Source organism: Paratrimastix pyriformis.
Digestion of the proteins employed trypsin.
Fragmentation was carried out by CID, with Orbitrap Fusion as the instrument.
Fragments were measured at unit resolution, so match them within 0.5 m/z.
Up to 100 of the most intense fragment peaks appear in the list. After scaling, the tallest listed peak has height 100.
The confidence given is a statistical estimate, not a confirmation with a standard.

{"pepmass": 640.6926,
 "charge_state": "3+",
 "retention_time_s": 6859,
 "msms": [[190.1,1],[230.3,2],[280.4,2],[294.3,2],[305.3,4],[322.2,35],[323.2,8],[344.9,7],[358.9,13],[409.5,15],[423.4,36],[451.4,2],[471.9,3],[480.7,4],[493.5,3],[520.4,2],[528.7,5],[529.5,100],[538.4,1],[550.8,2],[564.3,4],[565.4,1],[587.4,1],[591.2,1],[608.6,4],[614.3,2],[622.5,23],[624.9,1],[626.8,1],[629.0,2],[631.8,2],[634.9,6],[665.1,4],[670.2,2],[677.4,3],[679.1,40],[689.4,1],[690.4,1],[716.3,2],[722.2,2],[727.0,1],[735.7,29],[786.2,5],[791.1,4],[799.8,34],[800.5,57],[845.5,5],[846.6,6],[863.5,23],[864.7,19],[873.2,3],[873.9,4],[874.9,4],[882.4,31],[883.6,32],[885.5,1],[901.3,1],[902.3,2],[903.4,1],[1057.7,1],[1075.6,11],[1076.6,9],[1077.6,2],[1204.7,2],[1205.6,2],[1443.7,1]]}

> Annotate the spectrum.
322.2 [y2+ +FR] | 564.3 [y4+ +LE] | 677.4 [y5+ +L] | 863.5 [y6+ +W] | 1075.6 [y8+ +PD] | 294.3 [b1++ +[TMT6plex]-K[TMT6plex]] | 358.9 [b2++ +E] | 845.5 [b3+ +E] | 423.4 [b3++] | 471.9 [b4++ +P] | 529.5 [b5++ +D] | 622.5 [b6++ +W] | 679.1 [b7++ +L] | 735.7 [b8++ +L] | 799.8 [b9++ +E] | 873.9 [b10++ +F] | 480.7 [y7-H2O++] | 791.1 [b9-H2O++] | 864.7 [b10-H2O++] | 634.9 [precursor-H2O+++] | 565.4 [y4+ isotope] | 1076.6 [y8+ isotope]

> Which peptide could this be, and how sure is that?
[TMT6plex]-K[TMT6plex]EEPDWLLEFR, 0.99

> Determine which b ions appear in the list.
b1, b2, b3, b4, b5, b6, b7, b8, b9 and b10.

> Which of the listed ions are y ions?
y2, y4, y5, y6 and y8.

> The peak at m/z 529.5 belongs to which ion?
The peak at m/z 529.5 comes from b5++, that is, the first 5 residues (KEEPD), charge 2+.